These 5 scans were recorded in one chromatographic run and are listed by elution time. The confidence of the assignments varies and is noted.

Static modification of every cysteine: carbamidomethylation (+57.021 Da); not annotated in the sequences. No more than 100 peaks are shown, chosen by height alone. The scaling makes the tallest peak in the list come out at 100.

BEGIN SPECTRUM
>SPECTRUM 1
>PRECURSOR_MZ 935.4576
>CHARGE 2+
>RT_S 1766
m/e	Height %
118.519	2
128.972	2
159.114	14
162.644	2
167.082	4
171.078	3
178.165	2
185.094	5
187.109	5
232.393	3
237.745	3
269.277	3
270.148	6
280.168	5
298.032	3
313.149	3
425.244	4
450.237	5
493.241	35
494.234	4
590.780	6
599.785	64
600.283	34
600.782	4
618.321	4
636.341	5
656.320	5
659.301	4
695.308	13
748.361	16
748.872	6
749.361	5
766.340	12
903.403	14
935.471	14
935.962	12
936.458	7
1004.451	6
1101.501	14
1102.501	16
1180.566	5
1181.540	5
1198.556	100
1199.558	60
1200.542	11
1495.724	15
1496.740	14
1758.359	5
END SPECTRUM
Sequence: SVTSPSLPPTHASDSGSSR
Confidence: firm, 99%
Matched peaks: 493.241: y5, 695.308: y7 +SD, 766.340: y8 +A, 903.403: y9 +H, 1004.451: y10 +T, 1101.501: y11 +P, 1198.556: y12 +P, 599.785: y12++, 656.320: y13++ +L, 1495.724: y15 +PS, 748.361: y15++, 187.109: b2 +SV, 1181.540: y12-NH3, 590.780: y12-H2O++, 270.148: b3-H2O, 159.114: a2, 167.082: int(SP-H2O), 185.094: int(SP), 600.283: y12++ isotope, 600.782: y12++ 2nd isotope, 1102.501: y11 isotope, 1199.558: y12 isotope, 1496.740: y15 isotope

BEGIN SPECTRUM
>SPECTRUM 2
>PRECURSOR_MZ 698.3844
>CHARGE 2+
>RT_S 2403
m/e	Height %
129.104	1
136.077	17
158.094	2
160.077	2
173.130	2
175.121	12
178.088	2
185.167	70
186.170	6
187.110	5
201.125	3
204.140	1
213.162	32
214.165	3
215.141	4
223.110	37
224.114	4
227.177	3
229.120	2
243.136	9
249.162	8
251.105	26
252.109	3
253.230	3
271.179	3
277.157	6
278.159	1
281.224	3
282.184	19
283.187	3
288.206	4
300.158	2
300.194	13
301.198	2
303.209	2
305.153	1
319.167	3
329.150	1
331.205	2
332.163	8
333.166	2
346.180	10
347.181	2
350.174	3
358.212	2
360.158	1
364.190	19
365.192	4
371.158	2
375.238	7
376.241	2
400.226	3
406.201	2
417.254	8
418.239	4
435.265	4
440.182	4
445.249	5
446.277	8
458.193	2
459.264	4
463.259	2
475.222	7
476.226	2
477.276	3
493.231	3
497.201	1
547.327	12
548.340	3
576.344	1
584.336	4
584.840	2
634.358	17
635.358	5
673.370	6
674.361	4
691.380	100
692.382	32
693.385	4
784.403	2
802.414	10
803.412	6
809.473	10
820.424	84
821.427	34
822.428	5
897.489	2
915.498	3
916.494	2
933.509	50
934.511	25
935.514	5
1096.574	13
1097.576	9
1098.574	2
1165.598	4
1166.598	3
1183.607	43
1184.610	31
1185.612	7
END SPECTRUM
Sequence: LVSYLEGSTASLR
Confidence: firm, 99%
Matched peaks: 175.121: y1 +R, 288.206: y2 +L, 375.238: y3 +S, 446.277: y4 +A, 547.327: y5 +T, 634.358: y6 +S, 691.380: y7 +G, 820.424: y8 +E, 933.509: y9 +L, 1096.574: y10 +Y, 1183.607: y11 +S, 213.162: b2 +LV, 300.194: b3 +S, 463.259: b4 +Y, 576.344: b5 +L, 158.094: y1-NH3, 271.179: y2-NH3, 358.212: y3-NH3, 673.370: y7-H2O, 802.414: y8-H2O, 915.498: y9-H2O, 1165.598: y11-H2O, 282.184: b3-H2O, 445.249: b4-H2O, 185.167: a2, 435.265: a4, 173.130: int(SL-CO), 187.110: int(VS), 201.125: int(SL), 215.141: int(LE-CO), 223.110: int(SY-CO), 243.136: int(LE), 249.162: int(YL-CO), 251.105: int(SY), 277.157: int(YL), 300.158: int(LEG), 332.163: int(VSY-H2O), 346.180: int(SYL-H2O), 350.174: int(VSY), 364.190: int(SYL), 406.201: int(YLE), 493.231: int(SYLE), 136.077: Y immonium, 186.170: a2 isotope, 214.165: b2 isotope, 224.114: int(SY-CO) isotope, 252.109: int(SY) isotope, 278.159: int(YL) isotope, 283.187: b3-H2O isotope, 301.198: b3 isotope, 333.166: int(VSY-H2O) isotope, 347.181: int(SYL-H2O) isotope, 365.192: int(SYL) isotope, 376.241: y3 isotope, 635.358: y6 isotope, 692.382: y7 isotope, 693.385: y7 2nd isotope, 803.412: y8-H2O isotope, 821.427: y8 isotope, 822.428: y8 2nd isotope, 916.494: y9-H2O isotope, 934.511: y9 isotope, 935.514: y9 2nd isotope, 1097.576: y10 isotope, 1098.574: y10 2nd isotope, 1166.598: y11-H2O isotope, 1184.610: y11 isotope, 1185.612: y11 2nd isotope

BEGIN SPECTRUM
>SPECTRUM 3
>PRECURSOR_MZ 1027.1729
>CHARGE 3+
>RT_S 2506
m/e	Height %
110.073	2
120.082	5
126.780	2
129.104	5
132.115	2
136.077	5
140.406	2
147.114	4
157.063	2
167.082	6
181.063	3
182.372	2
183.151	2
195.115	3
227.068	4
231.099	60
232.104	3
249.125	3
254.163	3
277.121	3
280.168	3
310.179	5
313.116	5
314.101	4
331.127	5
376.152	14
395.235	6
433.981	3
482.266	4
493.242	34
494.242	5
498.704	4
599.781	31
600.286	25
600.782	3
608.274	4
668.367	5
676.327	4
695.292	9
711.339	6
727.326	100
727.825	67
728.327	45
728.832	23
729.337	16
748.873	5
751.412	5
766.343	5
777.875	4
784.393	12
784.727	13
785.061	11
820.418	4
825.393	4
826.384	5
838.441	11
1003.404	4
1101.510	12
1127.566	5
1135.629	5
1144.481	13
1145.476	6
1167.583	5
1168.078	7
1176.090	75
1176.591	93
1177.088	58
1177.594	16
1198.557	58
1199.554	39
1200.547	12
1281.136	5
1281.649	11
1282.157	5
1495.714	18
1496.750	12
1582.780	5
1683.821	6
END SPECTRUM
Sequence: TSQDSPLPPSLSSVTSPSLPPTHASDSGSSR
Confidence: good, 90%
Matched peaks: 493.242: y5, 608.274: y6 +D, 695.292: y7 +S, 766.343: y8 +A, 1101.510: y11 +PTH, 1198.557: y12 +P, 599.781: y12++, 1495.714: y15 +PSL, 1582.780: y16 +S, 1683.821: y17 +T, 1127.566: y23++, 1176.090: y24++ +P, 1281.136: y26++ +PL, 826.384: b8, 1167.583: y24-NH3++, 711.339: b7-H2O, 195.115: int(PP), 313.116: int(SQD-H2O), 331.127: int(SQD), 395.235: int(SPLP), 482.266: int(PPSLS), 494.242: int(PTHAS), 110.073: H immonium, 600.286: y12++ isotope, 600.782: y12++ 2nd isotope, 1168.078: y24-NH3++ isotope, 1176.591: y24++ isotope, 1177.088: y24++ 2nd isotope, 1177.594: y24++ 3rd isotope, 1199.554: y12 isotope, 1200.547: y12 2nd isotope, 1281.649: y26++ isotope, 1282.157: y26++ 2nd isotope

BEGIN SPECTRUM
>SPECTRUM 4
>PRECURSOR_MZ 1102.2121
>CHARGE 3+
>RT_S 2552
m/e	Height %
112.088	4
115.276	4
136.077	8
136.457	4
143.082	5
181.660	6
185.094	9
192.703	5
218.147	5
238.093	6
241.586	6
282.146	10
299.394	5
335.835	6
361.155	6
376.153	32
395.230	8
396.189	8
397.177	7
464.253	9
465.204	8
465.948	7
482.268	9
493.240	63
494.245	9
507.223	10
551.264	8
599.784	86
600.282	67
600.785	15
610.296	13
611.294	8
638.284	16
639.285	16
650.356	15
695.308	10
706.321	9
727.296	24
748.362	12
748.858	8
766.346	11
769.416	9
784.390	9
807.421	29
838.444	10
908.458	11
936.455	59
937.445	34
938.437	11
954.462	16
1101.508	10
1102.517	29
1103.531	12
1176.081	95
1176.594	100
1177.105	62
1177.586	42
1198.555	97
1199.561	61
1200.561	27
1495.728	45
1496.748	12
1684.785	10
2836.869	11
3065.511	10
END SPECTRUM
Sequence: QPTSQDSPLPPSLSSVTSPSLPPTHASDSGSSR
Confidence: tentative, 60%
Matched peaks: 493.240: y5, 695.308: y7 +SD, 766.346: y8 +A, 551.264: y11++ +PTH, 1198.555: y12 +P, 599.784: y12++, 1495.728: y15 +PSL, 748.362: y15++, 1176.081: y24++, 954.462: b9, 396.189: b4-H2O, 397.177: b4-NH3, 727.296: b7-NH3, 936.455: b9-H2O, 937.445: b9-NH3, 185.094: int(SP), 282.146: int(PPS), 395.230: int(SPLP), 482.268: int(PPSLS), 112.088: R-NH3 immonium, 494.245: y5 isotope, 600.282: y12++ isotope, 600.785: y12++ 2nd isotope, 748.858: y15++ isotope, 1199.561: y12 isotope, 1200.561: y12 2nd isotope

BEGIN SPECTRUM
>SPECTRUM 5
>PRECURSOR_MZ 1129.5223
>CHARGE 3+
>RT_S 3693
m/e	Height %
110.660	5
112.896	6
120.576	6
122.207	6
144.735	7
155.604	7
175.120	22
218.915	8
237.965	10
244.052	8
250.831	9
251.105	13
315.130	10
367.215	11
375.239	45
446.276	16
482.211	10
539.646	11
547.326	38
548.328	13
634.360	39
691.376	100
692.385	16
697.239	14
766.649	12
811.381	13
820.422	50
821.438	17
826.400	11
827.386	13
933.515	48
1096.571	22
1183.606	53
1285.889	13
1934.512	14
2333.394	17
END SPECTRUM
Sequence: YDVCVCHSEEDLVAAQDLVSYLEGSTASLR
Confidence: good, 90%
Matched peaks: 175.120: y1 +R, 375.239: y3 +SL, 446.276: y4 +A, 547.326: y5 +T, 634.360: y6 +S, 691.376: y7 +G, 820.422: y8 +E, 933.515: y9 +L, 1096.571: y10 +Y, 1183.606: y11 +S, 251.105: a2, 548.328: y5 isotope, 692.385: y7 isotope

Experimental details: The sample was prepared from Homo sapiens. The peptide ions were fragmented by HCD.